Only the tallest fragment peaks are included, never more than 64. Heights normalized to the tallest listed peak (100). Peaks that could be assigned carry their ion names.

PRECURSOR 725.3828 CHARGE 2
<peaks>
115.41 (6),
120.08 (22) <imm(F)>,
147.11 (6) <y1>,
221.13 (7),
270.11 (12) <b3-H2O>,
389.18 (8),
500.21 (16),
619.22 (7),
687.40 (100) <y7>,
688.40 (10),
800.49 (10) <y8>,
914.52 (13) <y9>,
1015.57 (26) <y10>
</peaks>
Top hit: EGTFTNLPAGTTIK
Reliability: 90%
Theoretical neutral mass: 1448.7511 Da; Error: -0.0 ppm; Share of listed intensity explained: 78%; Backbone bonds with an ion: 5 of 13; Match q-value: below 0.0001; Protein match: Carbonic anhydrase 2 (CAH2, P24258); Residues: 228-241; Measured neutral mass: 1448.751 Da

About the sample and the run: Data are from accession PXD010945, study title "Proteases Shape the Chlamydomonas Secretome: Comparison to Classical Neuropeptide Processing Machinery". Derived from Chlamydomonas reinhardtii. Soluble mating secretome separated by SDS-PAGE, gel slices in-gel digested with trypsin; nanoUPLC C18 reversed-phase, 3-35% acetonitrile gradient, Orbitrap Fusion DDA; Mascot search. The sample: material: soluble secretome of mating gametes; extract: SDS-PAGE gel slice, tryptic digest. The protease here was trypsin. Data were collected on Orbitrap Fusion.